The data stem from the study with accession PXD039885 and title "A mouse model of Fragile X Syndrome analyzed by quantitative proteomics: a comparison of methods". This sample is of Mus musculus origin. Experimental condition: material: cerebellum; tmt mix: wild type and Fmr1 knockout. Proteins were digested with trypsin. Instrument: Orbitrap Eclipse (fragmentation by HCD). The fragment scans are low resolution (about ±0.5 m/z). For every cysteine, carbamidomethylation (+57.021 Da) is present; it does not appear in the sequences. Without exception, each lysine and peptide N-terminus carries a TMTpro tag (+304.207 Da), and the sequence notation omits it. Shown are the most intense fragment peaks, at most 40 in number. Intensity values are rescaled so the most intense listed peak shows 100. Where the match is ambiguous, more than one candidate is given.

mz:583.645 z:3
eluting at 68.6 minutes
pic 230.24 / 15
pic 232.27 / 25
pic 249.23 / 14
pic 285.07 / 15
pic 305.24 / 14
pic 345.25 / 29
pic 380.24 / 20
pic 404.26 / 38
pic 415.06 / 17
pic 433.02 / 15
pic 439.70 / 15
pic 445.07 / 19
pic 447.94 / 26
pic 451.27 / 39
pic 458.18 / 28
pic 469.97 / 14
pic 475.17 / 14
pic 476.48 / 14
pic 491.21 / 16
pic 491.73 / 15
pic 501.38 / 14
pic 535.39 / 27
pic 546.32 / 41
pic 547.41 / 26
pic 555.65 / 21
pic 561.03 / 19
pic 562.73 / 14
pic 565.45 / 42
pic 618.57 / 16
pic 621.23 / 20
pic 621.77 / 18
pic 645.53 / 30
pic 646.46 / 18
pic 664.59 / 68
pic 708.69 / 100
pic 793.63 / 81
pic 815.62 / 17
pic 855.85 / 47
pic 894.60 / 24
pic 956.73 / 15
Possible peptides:
1. VMEETFSYLLGR	confident, 99%
Elemental formula: C73[13C]7H126N16[15N]2O23S
Calculated monoisotopic mass: 1747.9139 Da
Share of listed intensity explained: 43%
Bond coverage: 8 of 11
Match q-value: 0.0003
Protein match: Arginase-1 (Arg1, Q61176)
Location: 211-222
Taxon: Mus musculus
Observed mass: 1747.913 Da
Order not shown by the fragments: S7-L9, G11-R12
Fragment annotation:
* 232.27 = y2
* 345.25 = y3
* 404.26 = b1
* 535.39 = b2
* 664.59 = b3
* 708.69 = y6
* 793.63 = b4
* 855.85 = y7
* 894.60 = b5
* 956.73 = y8